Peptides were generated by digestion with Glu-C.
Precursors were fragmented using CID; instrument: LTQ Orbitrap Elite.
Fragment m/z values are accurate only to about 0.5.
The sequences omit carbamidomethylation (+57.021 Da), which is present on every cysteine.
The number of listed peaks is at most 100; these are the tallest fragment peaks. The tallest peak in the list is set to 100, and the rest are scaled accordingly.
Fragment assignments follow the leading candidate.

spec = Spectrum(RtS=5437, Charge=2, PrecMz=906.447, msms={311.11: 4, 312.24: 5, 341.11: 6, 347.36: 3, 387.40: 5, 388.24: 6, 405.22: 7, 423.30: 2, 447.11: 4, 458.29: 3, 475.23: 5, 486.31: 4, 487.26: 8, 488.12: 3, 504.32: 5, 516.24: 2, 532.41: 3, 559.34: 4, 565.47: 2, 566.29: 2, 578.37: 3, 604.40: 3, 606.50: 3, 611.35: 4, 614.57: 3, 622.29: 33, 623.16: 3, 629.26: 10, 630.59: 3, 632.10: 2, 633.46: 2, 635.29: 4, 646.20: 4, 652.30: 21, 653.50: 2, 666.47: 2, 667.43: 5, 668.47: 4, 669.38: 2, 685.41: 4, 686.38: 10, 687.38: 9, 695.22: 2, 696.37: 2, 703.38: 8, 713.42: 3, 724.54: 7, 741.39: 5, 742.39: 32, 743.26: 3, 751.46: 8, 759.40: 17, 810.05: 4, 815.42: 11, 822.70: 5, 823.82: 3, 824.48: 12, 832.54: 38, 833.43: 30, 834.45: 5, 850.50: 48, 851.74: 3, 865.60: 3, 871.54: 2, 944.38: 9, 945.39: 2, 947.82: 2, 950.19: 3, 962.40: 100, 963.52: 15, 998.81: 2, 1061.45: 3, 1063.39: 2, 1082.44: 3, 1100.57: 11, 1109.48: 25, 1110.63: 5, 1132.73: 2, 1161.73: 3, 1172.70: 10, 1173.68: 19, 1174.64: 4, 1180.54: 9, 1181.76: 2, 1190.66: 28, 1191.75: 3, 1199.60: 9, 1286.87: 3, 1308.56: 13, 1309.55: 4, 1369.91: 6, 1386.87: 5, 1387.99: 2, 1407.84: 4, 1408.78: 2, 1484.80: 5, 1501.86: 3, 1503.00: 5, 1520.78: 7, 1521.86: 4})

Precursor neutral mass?
M = (m/z − 1.00728) × 2 = 1810.879 Da.

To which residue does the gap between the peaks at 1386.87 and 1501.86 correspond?
The gap amounts to 114.99; the matching residue is aspartate (D) at residue mass 115.03.

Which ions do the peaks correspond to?
311.11 is y2, 622.29 is y5, 962.40 is y8, 1109.48 is y9, 1180.54 is y10, 1308.56 is y11, 1520.78 is y13, 405.22 is b3, 504.32 is b4, 703.38 is b6, 850.50 is b7, 1190.66 is b10, 1386.87 is b12, 1501.86 is b13, 944.38 is y8-H2O, 388.24 is b3-NH3, 486.31 is b4-H2O, 487.26 is b4-NH3, 685.41 is b6-H2O, 686.38 is b6-NH3, 832.54 is b7-H2O, 1172.70 is b10-H2O, 1173.68 is b10-NH3, 1484.80 is b13-NH3, 742.39 is b13-H2O^2+, 604.40 is a5, 488.12 is b4-NH3 13C, 623.16 is y5 13C, 963.52 is y8 13C, 1110.63 is y9 13C, 1174.64 is b10-NH3 13C, 1191.75 is b10 13C, 1309.55 is y11 13C, 1387.99 is b12 13C, 1521.86 is y13 13C

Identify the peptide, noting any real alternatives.
QYLVKAFPNEPVDYE (99%)

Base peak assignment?
You are looking at y8 at m/z 962.40, which corresponds to the last 8 residues (PNEPVDYE), charge 1+.

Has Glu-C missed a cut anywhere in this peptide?
The peptide contains none.

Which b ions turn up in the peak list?
b3, b4, b6, b7, b10, b12 and b13.

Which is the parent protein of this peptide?
Pheromone-processing carboxypeptidase kex1 (kex1, O60123), residues 28 to 42.